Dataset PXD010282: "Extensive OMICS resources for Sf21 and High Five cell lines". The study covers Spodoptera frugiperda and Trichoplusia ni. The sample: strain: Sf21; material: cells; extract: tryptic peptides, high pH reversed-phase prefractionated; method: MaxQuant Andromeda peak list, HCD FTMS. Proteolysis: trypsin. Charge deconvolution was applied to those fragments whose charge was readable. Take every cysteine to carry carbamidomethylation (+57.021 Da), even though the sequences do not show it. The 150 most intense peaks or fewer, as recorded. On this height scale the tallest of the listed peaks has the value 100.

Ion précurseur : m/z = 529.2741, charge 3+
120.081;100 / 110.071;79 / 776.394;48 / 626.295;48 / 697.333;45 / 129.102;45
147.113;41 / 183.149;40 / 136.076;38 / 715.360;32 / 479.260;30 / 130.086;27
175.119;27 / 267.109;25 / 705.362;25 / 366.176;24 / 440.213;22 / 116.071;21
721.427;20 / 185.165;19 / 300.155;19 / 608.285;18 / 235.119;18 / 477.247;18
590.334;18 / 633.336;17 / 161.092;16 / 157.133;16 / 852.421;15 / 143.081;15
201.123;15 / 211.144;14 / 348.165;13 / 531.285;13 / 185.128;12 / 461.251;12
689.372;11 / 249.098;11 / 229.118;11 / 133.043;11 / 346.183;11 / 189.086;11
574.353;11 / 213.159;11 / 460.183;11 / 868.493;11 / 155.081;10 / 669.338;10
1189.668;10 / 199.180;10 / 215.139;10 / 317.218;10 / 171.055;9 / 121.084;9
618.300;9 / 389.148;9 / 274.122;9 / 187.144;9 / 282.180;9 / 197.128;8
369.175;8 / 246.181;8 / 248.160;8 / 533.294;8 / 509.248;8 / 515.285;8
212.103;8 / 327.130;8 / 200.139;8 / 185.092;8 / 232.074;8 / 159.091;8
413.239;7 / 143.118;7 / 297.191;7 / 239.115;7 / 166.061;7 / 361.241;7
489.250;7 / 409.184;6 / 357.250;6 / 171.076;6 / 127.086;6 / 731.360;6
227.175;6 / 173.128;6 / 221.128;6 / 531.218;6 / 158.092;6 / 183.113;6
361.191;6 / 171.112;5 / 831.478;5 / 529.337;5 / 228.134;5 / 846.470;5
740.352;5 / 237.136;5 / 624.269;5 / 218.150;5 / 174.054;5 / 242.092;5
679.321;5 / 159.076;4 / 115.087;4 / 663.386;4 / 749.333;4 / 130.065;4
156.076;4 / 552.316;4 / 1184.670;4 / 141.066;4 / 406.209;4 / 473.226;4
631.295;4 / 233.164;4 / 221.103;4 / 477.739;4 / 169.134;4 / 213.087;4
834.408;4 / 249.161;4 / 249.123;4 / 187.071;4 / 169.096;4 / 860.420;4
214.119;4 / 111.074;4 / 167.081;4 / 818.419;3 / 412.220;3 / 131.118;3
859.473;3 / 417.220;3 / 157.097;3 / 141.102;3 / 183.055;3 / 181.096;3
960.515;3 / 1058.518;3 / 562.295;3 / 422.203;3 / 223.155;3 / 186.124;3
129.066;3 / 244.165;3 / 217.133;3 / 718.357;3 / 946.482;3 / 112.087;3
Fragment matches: 147.113 -> y1 +K; 246.181 -> y2 +V; 317.218 -> y3 +A; 477.247 -> y4 +C; 590.334 -> y5 +L; 705.362 -> y6 +D; 776.394 -> y7 +A; 960.515 -> y9 +AL; 267.109 -> b2 +EH; 366.176 -> b3 +V; 479.260 -> b4 +L; 626.295 -> b5 +M(+15.99); 697.333 -> b6 +A; 129.102 -> y1-H2O; 130.086 -> y1-NH3; 249.098 -> b2-H2O; 348.165 -> b3-H2O; 461.251 -> b4-H2O; 562.295 -> b5-CH4SO; 608.285 -> b5-H2O; 633.336 -> b6-CH4SO; 679.321 -> b6-H2O; 239.115 -> a2; 669.338 -> a6; 300.155 -> int. LAD; 389.148 -> int. DLC; 413.239 -> int. LADL; 460.183 -> int. ADLC; 110.071 -> imm H; 133.043 -> imm C(cam); 111.074 -> imm H 13C
Call: EHVLM(+15.99)ALADLCAVK
ID confidence: high, 99%
Chemical formula: C68H116N18O21S2
Matched intensity: 38%
Cleavages seen: 12 of 13
Measured neutral mass: 1584.800 Da